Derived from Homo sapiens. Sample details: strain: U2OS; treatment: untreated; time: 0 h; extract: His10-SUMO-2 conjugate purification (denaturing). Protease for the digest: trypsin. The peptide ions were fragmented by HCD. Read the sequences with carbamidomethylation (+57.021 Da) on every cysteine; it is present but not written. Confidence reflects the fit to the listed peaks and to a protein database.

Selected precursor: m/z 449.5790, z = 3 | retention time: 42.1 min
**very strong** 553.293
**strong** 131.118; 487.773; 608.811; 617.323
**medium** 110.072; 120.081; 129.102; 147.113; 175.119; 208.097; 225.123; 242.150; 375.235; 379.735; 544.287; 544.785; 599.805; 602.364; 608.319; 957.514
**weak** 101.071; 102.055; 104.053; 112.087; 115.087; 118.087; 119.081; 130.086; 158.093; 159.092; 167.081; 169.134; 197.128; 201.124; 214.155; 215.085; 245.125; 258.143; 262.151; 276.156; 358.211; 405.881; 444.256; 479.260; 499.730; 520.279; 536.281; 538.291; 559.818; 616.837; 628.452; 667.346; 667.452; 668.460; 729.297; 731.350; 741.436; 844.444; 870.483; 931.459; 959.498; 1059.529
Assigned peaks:
175.119	y1 +R
262.151	y2 +S
375.235	y3 +L
602.364	y5 +NI
379.735	y6^2 +R
444.256	y7^2 +E
487.773	y8^2 +S
553.293	y9^2 +M
617.323	y10^2 +Q
242.150	b2 +LQ
158.093	y1-NH3
245.125	y2-NH3
358.211	y3-NH3
741.436	y6-NH3
870.483	y7-NH3
957.514	y8-NH3
479.260	y8-NH3^2
544.287	y9-H2O^2
544.785	y9-NH3^2
608.319	y10-H2O^2
608.811	y10-NH3^2
225.123	b2-NH3
214.155	a2
201.124	internal-LS
101.071	Imm-Q
102.055	Imm-E
104.053	Imm-M
112.087	Imm-R-NH3
Match: LQMSERNILSR
Probability: 99%
Modified residues: none; Molecular formula: C55H99N19O18S; Calculated monoisotopic mass: 1345.7136 Da; Error: +1.2 ppm; Intensity explained: 74%; Cleavages seen: 9 of 10; From protein: Chromodomain-helicase-DNA-binding protein 4 (CHD4, Q14839); Taxon: Homo sapiens; Precursor neutral mass: 1345.715 Da